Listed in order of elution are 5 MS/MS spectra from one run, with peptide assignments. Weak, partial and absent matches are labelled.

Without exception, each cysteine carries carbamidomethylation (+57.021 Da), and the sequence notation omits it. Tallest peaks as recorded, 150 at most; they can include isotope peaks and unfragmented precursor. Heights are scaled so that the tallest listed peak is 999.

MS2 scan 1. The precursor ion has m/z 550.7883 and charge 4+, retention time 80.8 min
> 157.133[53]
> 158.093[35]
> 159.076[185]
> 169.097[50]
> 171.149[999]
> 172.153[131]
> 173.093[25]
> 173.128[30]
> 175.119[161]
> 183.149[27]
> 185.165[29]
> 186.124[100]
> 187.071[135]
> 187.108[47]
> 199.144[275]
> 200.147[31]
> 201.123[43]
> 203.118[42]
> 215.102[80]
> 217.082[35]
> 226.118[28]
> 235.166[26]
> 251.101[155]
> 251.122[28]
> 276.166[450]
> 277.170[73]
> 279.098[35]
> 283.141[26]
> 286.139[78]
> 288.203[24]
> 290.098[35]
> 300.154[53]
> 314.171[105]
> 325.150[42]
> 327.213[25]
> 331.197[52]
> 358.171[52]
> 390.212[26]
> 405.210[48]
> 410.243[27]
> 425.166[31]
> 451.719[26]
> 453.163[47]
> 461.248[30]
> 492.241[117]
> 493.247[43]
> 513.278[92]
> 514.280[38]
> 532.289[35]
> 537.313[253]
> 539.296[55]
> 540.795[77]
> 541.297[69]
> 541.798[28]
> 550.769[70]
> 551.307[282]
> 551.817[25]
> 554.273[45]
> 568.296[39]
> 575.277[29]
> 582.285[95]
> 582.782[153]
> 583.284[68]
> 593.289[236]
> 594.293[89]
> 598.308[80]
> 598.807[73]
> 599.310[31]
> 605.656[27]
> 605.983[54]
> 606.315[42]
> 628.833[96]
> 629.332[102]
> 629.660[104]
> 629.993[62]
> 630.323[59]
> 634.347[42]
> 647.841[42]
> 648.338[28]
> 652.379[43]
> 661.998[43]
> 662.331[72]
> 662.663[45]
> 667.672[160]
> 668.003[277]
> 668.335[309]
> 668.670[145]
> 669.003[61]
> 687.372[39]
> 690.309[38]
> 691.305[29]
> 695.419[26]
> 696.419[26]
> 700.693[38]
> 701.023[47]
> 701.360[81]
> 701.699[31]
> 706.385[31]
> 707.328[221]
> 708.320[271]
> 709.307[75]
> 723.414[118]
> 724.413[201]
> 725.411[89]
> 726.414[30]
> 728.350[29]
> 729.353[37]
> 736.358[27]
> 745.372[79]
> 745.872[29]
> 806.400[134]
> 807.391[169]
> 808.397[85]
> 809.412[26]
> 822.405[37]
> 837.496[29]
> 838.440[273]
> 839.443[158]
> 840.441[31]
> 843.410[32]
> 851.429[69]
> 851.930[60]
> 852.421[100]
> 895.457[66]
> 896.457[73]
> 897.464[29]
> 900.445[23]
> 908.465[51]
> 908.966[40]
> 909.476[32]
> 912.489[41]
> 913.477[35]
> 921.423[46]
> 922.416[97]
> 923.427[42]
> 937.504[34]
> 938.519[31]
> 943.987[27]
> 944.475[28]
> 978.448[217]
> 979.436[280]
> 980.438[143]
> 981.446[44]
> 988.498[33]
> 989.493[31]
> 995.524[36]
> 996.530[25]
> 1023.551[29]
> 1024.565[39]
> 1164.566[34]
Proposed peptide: no peptide assigned

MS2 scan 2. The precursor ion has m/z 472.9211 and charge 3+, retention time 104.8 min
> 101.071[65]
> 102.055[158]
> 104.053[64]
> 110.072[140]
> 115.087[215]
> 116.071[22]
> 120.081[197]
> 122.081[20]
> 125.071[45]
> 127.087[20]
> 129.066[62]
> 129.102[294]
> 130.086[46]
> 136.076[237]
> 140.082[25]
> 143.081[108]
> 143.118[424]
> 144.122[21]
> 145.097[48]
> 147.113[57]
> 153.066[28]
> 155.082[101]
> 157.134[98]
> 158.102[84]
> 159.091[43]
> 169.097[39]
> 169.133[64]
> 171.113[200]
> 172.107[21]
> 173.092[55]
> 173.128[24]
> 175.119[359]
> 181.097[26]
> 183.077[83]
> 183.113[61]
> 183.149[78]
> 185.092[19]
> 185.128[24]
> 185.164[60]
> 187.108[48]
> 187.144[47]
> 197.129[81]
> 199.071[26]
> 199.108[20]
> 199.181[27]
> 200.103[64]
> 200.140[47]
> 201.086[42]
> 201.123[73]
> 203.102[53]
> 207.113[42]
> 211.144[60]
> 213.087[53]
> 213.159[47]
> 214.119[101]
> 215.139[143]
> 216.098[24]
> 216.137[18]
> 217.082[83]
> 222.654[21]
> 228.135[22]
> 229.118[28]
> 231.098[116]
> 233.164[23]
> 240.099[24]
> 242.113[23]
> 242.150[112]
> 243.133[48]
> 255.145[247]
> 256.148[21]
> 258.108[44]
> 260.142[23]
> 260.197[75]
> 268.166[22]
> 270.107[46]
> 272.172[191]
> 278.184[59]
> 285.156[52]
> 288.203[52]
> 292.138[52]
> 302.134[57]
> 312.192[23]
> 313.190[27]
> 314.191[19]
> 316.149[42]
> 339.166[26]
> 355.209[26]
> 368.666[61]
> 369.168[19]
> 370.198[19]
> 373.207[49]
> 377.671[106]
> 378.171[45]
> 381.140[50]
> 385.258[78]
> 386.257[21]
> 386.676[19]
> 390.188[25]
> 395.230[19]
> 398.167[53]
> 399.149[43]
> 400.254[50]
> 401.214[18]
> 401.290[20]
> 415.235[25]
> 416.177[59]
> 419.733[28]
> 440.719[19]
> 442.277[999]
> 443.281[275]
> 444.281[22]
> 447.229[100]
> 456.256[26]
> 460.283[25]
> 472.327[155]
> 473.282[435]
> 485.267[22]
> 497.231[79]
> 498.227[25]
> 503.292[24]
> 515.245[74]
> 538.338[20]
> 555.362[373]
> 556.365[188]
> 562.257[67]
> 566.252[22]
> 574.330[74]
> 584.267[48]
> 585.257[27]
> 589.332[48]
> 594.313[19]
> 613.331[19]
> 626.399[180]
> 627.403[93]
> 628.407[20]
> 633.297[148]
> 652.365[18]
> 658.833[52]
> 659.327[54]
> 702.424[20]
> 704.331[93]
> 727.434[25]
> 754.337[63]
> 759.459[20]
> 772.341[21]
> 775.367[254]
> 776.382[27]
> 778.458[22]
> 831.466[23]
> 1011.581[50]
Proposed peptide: QASEVSSTALGLPR with an M+1 precursor
Estimated confidence: 99%
Close rivals: none
Identified fragments: 101.07 is a1 | 102.06 is imm(E) | 172.11 is a2 | 175.12 is y1 | 183.08 is b2-17 | 200.10 is b2 | 242.15 is int(ALG) | 255.15 is y2-17 | 256.15 is y2-17 iso1 | 268.17 is int(GLP) | 270.11 is b3-17 | 272.17 is y2 | 278.18 is y5^2 | 316.15 is int(SEV) | 373.21 is int(STAL) | 385.26 is y3 | 386.26 is y3 iso1 | 398.17 is b4-18 | 399.15 is b4-17 | 416.18 is b4 | 442.28 is y4 | 443.28 is y4 iso1 | 444.28 is y4 iso2 | 497.23 is b5-18 | 515.25 is b5 | 538.34 is y5-17 | 555.36 is y5 | 556.37 is y5 iso1 | 584.27 is b6-18 | 585.26 is b6-17 | 626.40 is y6 | 627.40 is y6 iso1 | 628.41 is y6 iso2 | 772.34 is b8-18

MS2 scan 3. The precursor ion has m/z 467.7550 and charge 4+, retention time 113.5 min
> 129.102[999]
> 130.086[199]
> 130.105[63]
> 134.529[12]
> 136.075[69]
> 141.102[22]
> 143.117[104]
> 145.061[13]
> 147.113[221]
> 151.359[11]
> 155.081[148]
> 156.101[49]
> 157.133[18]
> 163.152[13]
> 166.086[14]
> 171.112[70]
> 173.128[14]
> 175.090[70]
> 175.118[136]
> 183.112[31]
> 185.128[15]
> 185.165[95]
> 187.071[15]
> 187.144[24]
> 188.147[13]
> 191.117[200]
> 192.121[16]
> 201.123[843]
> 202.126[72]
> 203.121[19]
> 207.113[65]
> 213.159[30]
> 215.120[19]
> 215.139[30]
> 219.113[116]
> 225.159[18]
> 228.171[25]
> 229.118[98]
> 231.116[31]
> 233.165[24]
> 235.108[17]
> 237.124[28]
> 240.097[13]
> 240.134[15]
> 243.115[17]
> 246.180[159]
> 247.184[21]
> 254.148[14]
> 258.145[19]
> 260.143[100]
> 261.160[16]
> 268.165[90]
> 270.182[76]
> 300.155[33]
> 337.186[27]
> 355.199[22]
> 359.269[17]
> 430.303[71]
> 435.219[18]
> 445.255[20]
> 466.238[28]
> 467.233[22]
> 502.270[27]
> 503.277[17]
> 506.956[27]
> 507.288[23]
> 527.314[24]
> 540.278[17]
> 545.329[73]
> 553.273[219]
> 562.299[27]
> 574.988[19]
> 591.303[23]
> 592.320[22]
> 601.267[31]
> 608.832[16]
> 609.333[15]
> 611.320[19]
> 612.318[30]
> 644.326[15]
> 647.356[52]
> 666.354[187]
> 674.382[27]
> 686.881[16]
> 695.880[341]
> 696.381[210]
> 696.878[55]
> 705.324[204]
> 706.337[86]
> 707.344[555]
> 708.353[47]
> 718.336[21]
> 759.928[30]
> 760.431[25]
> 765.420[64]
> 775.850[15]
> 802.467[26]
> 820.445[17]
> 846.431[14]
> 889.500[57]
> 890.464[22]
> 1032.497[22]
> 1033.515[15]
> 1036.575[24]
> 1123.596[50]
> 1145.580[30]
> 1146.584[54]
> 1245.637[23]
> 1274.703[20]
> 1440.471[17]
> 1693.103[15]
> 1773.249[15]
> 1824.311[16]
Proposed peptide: no peptide assigned

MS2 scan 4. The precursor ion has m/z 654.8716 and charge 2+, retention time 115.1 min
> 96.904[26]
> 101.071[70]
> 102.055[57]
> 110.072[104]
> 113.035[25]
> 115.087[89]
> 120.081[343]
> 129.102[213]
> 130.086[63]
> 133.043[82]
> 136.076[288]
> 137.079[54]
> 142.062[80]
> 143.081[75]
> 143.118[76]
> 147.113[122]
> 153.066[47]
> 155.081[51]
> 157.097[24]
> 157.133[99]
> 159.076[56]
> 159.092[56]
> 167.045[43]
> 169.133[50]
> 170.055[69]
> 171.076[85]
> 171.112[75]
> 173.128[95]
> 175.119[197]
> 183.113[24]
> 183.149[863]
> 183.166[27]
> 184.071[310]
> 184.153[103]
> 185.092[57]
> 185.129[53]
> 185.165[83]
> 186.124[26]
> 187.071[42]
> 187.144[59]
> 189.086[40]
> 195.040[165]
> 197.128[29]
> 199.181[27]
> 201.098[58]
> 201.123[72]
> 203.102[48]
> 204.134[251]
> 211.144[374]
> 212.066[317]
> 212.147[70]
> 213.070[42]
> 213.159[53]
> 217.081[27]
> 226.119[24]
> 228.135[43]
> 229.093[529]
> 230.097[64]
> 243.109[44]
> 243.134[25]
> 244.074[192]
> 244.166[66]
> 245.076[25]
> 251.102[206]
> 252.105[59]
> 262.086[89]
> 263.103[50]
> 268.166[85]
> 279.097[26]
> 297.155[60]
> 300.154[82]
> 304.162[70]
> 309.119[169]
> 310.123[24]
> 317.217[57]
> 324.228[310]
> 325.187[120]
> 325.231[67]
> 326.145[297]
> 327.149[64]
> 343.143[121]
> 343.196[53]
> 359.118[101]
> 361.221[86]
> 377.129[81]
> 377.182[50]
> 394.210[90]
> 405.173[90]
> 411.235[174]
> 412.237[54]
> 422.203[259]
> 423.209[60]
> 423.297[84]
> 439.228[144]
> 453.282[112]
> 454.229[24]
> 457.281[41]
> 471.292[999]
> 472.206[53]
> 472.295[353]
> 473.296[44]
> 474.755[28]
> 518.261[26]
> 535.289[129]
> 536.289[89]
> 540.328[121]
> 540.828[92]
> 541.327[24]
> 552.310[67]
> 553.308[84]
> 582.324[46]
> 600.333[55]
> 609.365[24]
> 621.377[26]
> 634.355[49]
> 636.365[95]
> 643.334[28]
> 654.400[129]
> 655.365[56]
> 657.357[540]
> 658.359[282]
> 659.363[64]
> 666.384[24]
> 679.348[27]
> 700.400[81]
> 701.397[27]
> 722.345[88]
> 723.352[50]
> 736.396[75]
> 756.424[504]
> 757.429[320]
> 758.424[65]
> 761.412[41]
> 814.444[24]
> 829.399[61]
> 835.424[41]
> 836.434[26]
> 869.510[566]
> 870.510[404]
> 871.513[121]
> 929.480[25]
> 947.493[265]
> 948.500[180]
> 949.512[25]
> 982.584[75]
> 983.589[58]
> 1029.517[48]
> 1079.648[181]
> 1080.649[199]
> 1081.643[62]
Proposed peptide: NNPILVGEPGIGK with an M+1 precursor
Estimated confidence: 99%
Close rivals: none
Identified fragments: 102.06 is imm(E) | 129.10 is y1-18 | 130.09 is y1-17 | 143.12 is int(GI-28) | 147.11 is y1 | 155.08 is int(PG) | 157.10 is int(VG) | 159.08 is int(GE-28) | 171.11 is int(GI) | 183.15 is int(PI-28) | 184.15 is int(PI-28) iso1 | 185.17 is int(LV-28) | 186.12 is y2-18 | 187.07 is int(GE) | 201.10 is a2 | 204.13 is y2 | 211.14 is int(PI) | 212.07 is b2-17 | 212.15 is int(PI) iso1 | 213.07 is b2-17 iso1 | 213.16 is int(LV) | 228.14 is int(GIG) | 229.09 is b2 | 230.10 is b2 iso1 | 268.17 is int(PGI) | 309.12 is b3-17 | 310.12 is b3-17 iso1 | 317.22 is y3 | 324.23 is int(PIL) | 325.19 is int(NPI) | 325.23 is int(PIL) iso1 | 326.15 is b3 | 327.15 is b3 iso1 | 411.24 is a4 | 412.24 is a4 iso1 | 422.20 is b4-17 | 423.21 is b4-17 iso1 | 423.30 is int(PILV) | 439.23 is b4 | 471.29 is y5 | 472.30 is y5 iso1 | 473.30 is y5 iso2 | 535.29 is b5-17 | 536.29 is b5-17 iso1 | 540.33 is y11^2 | 540.83 is y11^2 iso1 | 541.33 is y11^2 iso2 | 552.31 is b5 | 582.32 is y6-18 | 600.33 is y6 | 634.36 is b6-17 | 657.36 is y7 | 658.36 is y7 iso1 | 659.36 is y7 iso2 | 756.42 is y8 | 757.43 is y8 iso1 | 869.51 is y9 | 870.51 is y9 iso1 | 871.51 is y9 iso2 | 982.58 is y10 | 983.59 is y10 iso1 | 1079.65 is y11 | 1080.65 is y11 iso1 | 1081.64 is y11 iso2

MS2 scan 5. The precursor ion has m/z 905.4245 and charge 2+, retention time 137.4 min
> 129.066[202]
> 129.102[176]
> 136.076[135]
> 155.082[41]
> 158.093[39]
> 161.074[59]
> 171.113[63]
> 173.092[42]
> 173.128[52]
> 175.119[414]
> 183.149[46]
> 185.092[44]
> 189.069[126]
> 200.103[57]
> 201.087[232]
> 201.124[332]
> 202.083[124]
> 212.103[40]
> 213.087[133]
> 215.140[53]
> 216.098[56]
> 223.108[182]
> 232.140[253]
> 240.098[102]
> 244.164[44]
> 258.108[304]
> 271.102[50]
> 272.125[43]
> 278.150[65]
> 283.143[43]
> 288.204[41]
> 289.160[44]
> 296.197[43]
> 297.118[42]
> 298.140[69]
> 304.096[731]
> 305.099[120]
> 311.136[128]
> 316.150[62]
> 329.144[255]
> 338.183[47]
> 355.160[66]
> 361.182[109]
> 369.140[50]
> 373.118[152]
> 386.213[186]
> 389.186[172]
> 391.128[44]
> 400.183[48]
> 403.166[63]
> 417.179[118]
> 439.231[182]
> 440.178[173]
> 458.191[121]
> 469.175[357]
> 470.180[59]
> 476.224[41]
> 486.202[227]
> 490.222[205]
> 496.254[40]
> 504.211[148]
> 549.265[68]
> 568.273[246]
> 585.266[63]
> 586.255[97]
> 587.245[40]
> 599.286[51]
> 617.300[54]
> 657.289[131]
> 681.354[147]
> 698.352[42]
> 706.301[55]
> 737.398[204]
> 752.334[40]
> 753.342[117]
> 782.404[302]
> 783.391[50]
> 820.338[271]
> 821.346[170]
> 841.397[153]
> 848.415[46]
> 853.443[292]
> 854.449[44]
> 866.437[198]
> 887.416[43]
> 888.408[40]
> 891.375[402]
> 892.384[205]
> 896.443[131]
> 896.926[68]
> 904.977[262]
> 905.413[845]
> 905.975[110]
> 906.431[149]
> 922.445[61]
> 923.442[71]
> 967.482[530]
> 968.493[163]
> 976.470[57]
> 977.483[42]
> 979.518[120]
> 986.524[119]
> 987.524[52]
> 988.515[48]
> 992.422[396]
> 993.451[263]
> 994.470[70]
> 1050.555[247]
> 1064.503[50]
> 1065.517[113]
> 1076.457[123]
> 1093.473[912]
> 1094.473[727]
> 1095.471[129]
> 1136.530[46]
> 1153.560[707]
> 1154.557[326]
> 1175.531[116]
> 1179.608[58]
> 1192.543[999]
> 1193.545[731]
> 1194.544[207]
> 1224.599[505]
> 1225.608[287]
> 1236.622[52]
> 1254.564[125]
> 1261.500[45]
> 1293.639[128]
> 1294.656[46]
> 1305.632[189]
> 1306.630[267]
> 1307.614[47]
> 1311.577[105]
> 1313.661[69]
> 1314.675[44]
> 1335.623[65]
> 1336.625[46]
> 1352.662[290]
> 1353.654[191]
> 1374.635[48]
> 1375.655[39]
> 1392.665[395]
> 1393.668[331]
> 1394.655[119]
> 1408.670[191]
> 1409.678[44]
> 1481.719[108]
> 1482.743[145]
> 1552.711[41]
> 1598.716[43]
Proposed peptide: GMDISIVTTANTDEEGR with an M+1 precursor
Estimated confidence: 99%
Close rivals: none
Identified fragments: 158.09 is y1-17 | 161.07 is a2 | 175.12 is y1 | 189.07 is b2 | 232.14 is y2 | 298.14 is int(DIS-18) | 304.10 is b3 | 305.10 is b3 iso1 | 316.15 is int(DIS) | 361.18 is y3 | 389.19 is a4 | 417.18 is b4 | 486.20 is b5-18 | 490.22 is y4 | 504.21 is b5 | 587.25 is y5-18 | 599.29 is b6-18 | 617.30 is b6 | 698.35 is b7-18 | 706.30 is y6 | 820.34 is y7 | 821.35 is y7 iso1 | 891.38 is y8 | 892.38 is y8 iso1 | 992.42 is y9 | 1076.46 is y10-17 | 1093.47 is y10 | 1094.47 is y10 iso1 | 1095.47 is y10 iso2 | 1175.53 is y11-17 | 1192.54 is y11 | 1193.55 is y11 iso1 | 1194.54 is y11 iso2 | 1305.63 is y12 | 1306.63 is y12 iso1 | 1374.64 is y13-18 | 1392.67 is y13 | 1393.67 is y13 iso1

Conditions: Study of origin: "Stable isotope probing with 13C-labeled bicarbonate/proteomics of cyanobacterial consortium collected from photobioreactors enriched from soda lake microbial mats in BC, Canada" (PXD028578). Cell pellets lysed in SDT buffer with bead beating and heating; FASP tryptic digestion; nanoLC on 50 cm PepMap C18 column, 260 min gradient, Q Exactive Plus Orbitrap; 13C/12C of peptides by Calis-p. The proteins were cleaved with trypsin. The peptide ions were fragmented by HCD.